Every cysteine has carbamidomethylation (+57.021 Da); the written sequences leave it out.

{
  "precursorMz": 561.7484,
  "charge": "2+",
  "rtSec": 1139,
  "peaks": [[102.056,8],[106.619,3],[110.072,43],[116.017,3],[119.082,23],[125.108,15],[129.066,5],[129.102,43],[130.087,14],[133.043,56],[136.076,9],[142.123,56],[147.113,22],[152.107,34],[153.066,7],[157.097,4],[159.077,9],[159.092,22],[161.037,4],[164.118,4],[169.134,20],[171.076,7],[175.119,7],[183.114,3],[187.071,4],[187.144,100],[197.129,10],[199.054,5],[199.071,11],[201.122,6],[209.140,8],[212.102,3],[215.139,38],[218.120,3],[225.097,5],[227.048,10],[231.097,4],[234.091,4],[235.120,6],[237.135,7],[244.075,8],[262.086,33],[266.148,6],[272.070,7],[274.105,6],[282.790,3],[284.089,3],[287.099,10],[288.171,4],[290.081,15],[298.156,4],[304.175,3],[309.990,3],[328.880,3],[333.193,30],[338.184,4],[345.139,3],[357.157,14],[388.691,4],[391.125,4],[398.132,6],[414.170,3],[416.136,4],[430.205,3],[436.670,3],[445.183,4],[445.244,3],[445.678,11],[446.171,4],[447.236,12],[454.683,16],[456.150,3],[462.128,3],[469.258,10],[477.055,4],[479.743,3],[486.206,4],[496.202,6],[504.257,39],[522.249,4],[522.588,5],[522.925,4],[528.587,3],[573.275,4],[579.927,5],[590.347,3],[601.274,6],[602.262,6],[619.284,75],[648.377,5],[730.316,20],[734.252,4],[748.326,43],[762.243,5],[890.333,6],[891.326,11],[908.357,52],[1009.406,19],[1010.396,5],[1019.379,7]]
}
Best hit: LTCEN[Deamidated]GNWK - near certain
Modified residues: deamidation on N5 | Molecular formula: C47H71N13O17S | Monoisotopic mass: 1121.4812 Da | Error: +1.0 ppm | Cleavages seen: 8 of 8 | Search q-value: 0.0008 | Measured neutral mass: 1121.482 Da | Stretches of unproven order: none
Assignments: 187.144 a2, 619.284 y5, 133.043 immonium C(cam), 908.357 y7, 129.102 y1-18, 748.326 y6, 504.257 y4, 215.139 b2, 262.086 internal-TC, 333.193 y2, 159.092 immonium W, 147.113 y1, 730.316 y6-18, 1009.406 y8, 454.683 y7^2+, 290.081 internal-CE, 357.157 b3-18, 130.087 y1-17, 447.236 y3, 445.678 y7-18^2+, 891.326 y7-17, 197.129 b2-18, 287.099 internal-N[Deamidated]GN, 244.075 internal-TC-18, 102.056 immonium E, 272.070 internal-CE-18, 602.262 y5-17, 496.202 y8-18^2+, 234.091 internal-TC-28, 446.171 y7-17^2+, 486.206 b4-18, 462.128 internal-CEN[Deamidated]G, 430.205 y3-17

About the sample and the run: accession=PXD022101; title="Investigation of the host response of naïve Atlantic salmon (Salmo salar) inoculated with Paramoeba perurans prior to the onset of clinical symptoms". The sample originates from Salmo salar. The sample: material: blood serum. Cleaved with trypsin. MS instrument: Q Exactive | fragmentation: HCD.